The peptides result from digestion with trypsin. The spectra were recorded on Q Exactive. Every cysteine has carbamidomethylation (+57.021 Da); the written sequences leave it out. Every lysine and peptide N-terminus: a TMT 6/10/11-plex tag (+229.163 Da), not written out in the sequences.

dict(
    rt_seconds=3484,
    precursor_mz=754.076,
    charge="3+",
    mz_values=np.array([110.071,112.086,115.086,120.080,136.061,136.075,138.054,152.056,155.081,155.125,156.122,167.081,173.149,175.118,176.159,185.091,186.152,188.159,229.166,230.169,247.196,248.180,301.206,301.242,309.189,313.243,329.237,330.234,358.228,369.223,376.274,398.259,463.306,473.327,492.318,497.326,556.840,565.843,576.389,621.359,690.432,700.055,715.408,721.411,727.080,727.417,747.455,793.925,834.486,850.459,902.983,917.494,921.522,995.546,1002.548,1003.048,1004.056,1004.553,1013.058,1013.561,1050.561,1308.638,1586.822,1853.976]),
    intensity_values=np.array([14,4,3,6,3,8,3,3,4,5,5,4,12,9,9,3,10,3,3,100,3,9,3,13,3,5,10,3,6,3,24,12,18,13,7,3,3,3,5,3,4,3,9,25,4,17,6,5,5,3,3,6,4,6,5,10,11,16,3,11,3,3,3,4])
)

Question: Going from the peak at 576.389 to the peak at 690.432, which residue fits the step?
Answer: A difference of 114.043 is observed; it matches asparagine (N), residue mass 114.043.

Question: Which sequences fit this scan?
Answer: VS(ph)VKEEESSGNISK, 0.99

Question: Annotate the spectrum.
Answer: 230.17 -> cleaved tag | 721.41 -> prec-H3PO4 3+ | 376.27 -> y_1 | 463.31 -> y_2 | 301.24 -> a_1 | 398.26 -> b_2-H3PO4 | 329.24 -> b_1 | 492.32 -> b_5-H3PO4 2+ | 747.46 -> y_5 | 917.49 -> y_13-H3PO4 2+ | 793.93 -> b_11-H3PO4 2+ | 834.49 -> y_6 | 576.39 -> y_3 | 690.43 -> y_4 | 921.52 -> y_7 | 621.36 -> b_7-H3PO4 2+ | 556.84 -> b_6-H3PO4 2+ | 850.46 -> b_12-H3PO4 2+ | 1050.56 -> y_8 | 1308.64 -> y_10 | 497.33 -> b_3-H3PO4

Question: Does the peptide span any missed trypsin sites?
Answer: Uncut after K4; total 1.